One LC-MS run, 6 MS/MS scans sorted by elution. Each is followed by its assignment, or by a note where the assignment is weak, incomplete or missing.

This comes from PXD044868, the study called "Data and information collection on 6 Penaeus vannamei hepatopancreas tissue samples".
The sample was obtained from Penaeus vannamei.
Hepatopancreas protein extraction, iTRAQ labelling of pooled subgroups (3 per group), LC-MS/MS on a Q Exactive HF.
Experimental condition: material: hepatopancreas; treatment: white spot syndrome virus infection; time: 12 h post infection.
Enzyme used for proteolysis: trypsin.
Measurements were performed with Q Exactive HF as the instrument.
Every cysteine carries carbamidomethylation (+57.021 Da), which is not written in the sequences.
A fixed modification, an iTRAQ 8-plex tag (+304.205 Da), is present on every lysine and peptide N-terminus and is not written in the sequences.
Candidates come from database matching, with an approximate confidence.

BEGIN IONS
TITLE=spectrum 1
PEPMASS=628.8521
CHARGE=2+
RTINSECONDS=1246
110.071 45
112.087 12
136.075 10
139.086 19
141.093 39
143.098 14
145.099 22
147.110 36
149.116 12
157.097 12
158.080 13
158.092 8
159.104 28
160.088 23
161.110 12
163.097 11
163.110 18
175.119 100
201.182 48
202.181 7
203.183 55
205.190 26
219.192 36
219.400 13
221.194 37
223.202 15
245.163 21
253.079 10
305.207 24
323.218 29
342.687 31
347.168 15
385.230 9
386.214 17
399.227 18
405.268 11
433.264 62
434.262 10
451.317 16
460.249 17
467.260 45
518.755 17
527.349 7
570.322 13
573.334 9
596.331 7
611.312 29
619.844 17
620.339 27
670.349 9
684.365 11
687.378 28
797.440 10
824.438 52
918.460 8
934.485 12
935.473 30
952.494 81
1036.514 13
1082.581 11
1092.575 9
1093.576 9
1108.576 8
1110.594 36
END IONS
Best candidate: QHNILGDR, probability 0.99
Formula: C46[13C]7H89N18[15N]O16
Cleavages seen: 6 of 7
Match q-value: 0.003
Matched peaks: {"Imm-H": 110.071, "Imm-R-NH3": 112.087, "y1-NH3": 158.092, "y1": 175.119, "y3": 347.168, "b4²⁺": 399.227, "b1": 433.264, "y4": 460.249, "b2": 570.322, "y5": 573.334, "p-H2O²⁺": 619.844, "p-NH3²⁺": 620.339, "y6-NH3": 670.349, "b3": 684.365, "y6": 687.378, "y7": 824.438, "b7": 1082.581}

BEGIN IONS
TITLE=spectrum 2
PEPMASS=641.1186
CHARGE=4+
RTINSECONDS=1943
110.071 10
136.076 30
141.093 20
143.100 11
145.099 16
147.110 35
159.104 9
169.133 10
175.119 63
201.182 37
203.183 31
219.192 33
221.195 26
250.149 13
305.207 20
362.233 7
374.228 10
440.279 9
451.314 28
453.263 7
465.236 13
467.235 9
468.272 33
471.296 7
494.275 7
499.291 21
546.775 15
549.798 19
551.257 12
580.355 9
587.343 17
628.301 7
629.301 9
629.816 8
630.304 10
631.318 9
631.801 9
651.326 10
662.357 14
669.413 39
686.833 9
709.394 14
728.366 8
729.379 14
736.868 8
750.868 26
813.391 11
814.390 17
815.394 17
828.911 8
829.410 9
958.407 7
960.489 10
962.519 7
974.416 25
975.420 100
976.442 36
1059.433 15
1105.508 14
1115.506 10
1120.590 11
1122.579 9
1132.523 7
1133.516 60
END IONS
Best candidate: GHYPTYSIPEEVKK as its M+1 isotope, probability 0.50
Matched peaks: {"Imm-H": 110.071, "Imm-Y": 136.076, "b2²⁺": 250.149, "b1": 362.233, "y1": 451.314, "a2": 471.296, "b2": 499.291, "b7-H2O²⁺": 546.775, "b3": 662.357, "y6²⁺": 669.413}

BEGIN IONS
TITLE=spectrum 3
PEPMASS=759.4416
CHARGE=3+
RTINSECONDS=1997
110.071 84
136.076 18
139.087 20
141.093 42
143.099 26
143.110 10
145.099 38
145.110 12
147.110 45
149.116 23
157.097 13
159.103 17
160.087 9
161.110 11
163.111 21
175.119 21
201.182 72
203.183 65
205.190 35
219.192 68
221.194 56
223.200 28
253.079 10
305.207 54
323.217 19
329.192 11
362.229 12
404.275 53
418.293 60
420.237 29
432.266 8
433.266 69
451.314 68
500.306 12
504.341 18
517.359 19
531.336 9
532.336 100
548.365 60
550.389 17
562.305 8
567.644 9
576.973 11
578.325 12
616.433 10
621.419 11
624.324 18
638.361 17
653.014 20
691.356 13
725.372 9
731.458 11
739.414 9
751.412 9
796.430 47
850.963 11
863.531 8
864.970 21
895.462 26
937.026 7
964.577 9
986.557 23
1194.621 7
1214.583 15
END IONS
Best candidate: VLVDSEEYGKPK, probability 0.99
Formula: C82[13C]21H170N23[15N]3O30
Cleavages seen: 6 of 11
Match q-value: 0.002
Matched peaks: {"Imm-Y": 136.076, "cleaved tag": 305.207, "b1": 404.275, "y1": 451.314, "b2": 517.359, "y2-NH3": 531.336, "y2": 548.365, "b3": 616.433, "b4": 731.458, "b10²⁺": 864.970, "y11²⁺": 937.026}

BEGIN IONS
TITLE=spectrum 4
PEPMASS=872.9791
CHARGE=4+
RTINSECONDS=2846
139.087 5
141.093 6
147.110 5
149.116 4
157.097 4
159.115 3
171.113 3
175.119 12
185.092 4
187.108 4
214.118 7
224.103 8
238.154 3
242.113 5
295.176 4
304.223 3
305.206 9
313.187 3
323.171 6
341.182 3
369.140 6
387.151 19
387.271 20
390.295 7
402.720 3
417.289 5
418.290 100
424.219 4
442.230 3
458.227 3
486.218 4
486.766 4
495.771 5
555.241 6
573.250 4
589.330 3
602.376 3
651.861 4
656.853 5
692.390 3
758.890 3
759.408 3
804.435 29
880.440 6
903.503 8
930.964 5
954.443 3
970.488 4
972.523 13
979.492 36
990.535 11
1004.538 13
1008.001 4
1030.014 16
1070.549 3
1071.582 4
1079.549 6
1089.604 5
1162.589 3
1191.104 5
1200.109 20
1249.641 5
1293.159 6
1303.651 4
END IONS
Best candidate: LPSSDVAVGTTVTPTGWGRPLDSAGGISDVLR as its M+3 isotope, probability 0.60
Matched peaks: {"y1": 175.119, "int(PSSD)": 387.151, "y3": 387.271, "a1": 390.295, "b1": 418.290, "int(PSSDV)": 486.218, "y5": 589.330, "b3": 602.376, "b5": 804.435, "b6": 903.503}

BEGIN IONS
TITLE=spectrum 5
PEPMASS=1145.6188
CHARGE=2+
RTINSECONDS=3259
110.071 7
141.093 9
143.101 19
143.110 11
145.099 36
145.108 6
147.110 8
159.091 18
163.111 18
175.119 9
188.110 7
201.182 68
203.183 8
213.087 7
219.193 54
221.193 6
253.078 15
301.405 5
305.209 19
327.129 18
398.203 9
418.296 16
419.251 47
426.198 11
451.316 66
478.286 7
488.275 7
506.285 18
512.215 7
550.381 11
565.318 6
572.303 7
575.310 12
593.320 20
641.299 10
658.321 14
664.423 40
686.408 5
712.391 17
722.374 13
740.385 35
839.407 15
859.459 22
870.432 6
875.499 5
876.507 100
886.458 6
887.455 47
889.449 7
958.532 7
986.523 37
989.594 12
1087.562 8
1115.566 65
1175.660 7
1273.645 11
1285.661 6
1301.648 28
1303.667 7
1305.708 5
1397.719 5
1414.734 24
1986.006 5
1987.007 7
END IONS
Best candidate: NSSFFVEWIPN[+0.9840]NVK, probability 0.98
Formula: C93[13C]14H160N24[15N]2O29
Cleavages seen: 12 of 13
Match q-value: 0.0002
Matched peaks: {"Imm-W": 159.091, "int(PN[+0.9840])": 213.087, "cleaved tag": 305.209, "int(PN[+0.9840]N)": 327.129, "b1": 419.251, "int(PN[+0.9840]NV)": 426.198, "y1": 451.316, "a2": 478.286, "b2-H2O": 488.275, "b2": 506.285, "y2": 550.381, "a3": 565.318, "b3-H2O": 575.310, "b3": 593.320, "y3": 664.423, "a4": 712.391, "b4-H2O": 722.374, "b4": 740.385, "a5": 859.459, "b5-NH3": 870.432, "y5": 876.507, "b5": 887.455, "a6": 958.532, "b6": 986.523, "y6": 989.594, "a7": 1087.562, "b7": 1115.566, "y7": 1175.660, "a8": 1273.645, "b8": 1301.648, "b9-NH3": 1397.719, "b9": 1414.734}

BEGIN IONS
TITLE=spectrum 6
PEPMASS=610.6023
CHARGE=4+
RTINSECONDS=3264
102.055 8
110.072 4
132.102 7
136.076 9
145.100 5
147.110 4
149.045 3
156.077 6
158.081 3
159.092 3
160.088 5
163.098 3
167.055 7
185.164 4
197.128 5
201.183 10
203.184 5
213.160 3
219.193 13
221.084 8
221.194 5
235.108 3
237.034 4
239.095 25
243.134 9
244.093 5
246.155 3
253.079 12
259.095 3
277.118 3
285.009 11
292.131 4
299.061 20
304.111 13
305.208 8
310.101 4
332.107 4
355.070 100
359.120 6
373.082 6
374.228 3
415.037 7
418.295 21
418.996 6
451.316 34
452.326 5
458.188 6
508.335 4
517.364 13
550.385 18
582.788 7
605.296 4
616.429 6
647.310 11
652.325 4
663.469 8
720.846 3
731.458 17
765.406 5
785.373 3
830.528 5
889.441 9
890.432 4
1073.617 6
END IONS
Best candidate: IVVDVQDFVN[+0.9840]GGEVIVK, probability 0.85
Formula: C97[13C]14H183N25[15N]2O33
Cleavages seen: 9 of 16
Matched peaks: {"Imm-E": 102.055, "int(GGE)": 244.093, "int(N[+0.9840]GGE)": 359.120, "b1": 418.295, "y1": 451.316, "int(DVQD)": 458.188, "b2": 517.364, "y2": 550.385, "b3": 616.429, "y3": 663.469, "b4": 731.458, "b5": 830.528, "b7": 1073.617}